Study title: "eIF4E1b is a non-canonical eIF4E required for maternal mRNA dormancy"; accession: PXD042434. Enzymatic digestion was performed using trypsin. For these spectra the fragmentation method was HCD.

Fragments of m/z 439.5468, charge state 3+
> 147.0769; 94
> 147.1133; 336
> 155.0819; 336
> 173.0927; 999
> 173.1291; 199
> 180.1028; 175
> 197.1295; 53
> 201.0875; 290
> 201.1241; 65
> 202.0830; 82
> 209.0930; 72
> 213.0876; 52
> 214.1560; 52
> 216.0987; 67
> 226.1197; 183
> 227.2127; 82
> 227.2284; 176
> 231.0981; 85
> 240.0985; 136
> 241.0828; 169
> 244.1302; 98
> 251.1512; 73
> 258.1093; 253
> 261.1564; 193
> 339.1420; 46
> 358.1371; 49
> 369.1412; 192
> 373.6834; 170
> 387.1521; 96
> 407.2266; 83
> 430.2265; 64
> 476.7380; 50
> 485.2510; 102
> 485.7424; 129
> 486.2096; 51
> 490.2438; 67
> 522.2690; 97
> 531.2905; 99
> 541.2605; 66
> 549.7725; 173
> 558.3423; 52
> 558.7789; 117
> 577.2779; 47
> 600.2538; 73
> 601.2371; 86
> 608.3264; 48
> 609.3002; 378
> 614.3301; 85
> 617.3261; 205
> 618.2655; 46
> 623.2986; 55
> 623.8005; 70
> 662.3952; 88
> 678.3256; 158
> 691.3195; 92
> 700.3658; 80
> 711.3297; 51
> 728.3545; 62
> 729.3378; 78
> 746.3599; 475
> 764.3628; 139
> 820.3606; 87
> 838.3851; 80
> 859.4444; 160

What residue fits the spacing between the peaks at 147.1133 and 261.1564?
A residue mass of 114.0429, that of asparagine (N), matches the observed gap of 114.0431.

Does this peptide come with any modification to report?
Modifications to report: none.

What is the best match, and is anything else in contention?
AEEQIHSNFNK (confidence 99%)

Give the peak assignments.
| m/z | ion |
|---|---|
| 147.1133 | y1 |
| 173.0927 | a2 |
| 201.0875 | b2 |
| 202.0830 | int. SN |
| 240.0985 | int. EQ-H2O |
| 244.1302 | y2-NH3 |
| 251.1512 | int. IH |
| 258.1093 | int. EQ |
| 261.1564 | y2 |
| 339.1420 | int. HSN |
| 369.1412 | int. EEQ-H2O |
| 373.6834 | y6^2+ |
| 387.1521 | int. EEQ |
| 430.2265 | y7^2+ |
| 485.2510 | y8-H2O^2+ |
| 485.7424 | y8-NH3^2+ |
| 486.2096 | int. HSNF |
| 522.2690 | y4 |
| 549.7725 | y9-H2O^2+ |
| 558.7789 | y9^2+ |
| 609.3002 | y5 |
| 623.2986 | y10^2+ |
| 623.8005 | y10^2+ M+1 |
| 728.3545 | y6-H2O |
| 729.3378 | y6-NH3 |
| 746.3599 | y6 |
| 859.4444 | y7 |